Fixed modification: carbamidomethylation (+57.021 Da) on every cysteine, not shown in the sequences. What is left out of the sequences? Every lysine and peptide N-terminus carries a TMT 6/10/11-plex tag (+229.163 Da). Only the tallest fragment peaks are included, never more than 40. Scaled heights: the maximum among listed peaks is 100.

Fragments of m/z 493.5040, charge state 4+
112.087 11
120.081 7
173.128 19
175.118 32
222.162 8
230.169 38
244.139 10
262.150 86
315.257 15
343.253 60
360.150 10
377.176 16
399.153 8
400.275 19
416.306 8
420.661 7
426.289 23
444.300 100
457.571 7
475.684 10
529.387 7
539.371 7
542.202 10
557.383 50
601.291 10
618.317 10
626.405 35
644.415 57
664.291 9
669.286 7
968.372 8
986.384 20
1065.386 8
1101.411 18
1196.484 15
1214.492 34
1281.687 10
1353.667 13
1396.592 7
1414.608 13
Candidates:
* ITLSILDQSDQIDSR + a calcium ion in place of two protons (+37.947 Da) (site open) | 90%
Taxon: Nematostella vectensis
Neutral mass: 1969.987 Da
Fragment assignments:
112.087 11 imm R-NH3
120.081 7 unknown
173.128 19 unknown
175.118 32 y1
222.162 8 unknown
230.169 38 tag ion
244.139 10 y2-H2O
262.150 86 y2
315.257 15 a1
343.253 60 b1
360.150 10 y3-NH3
377.176 16 y3
399.153 8 unknown
400.275 19 unknown
416.306 8 a2
420.661 7 y7-H2O++
426.289 23 b2-H2O
444.300 100 b2
457.571 7 unknown
475.684 10 unknown
529.387 7 a3
539.371 7 b3-H2O
542.202 10 y9-H2O++
557.383 50 b3
601.291 10 y5-NH3
618.317 10 y5
626.405 35 b4-H2O
644.415 57 b4
664.291 9 y11++
669.286 7 unknown
968.372 8 y8-H2O
986.384 20 y8
1065.386 8 unknown
1101.411 18 y9
1196.484 15 y10-H2O
1214.492 34 y10
1281.687 10 unknown
1353.667 13 b10
1396.592 7 y12-H2O
1414.608 13 y12

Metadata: Derived from Nematostella vectensis. Sample details: material: decellularized mesoglea (extracellular matrix). The digestion used trypsin. MS used: Q Exactive.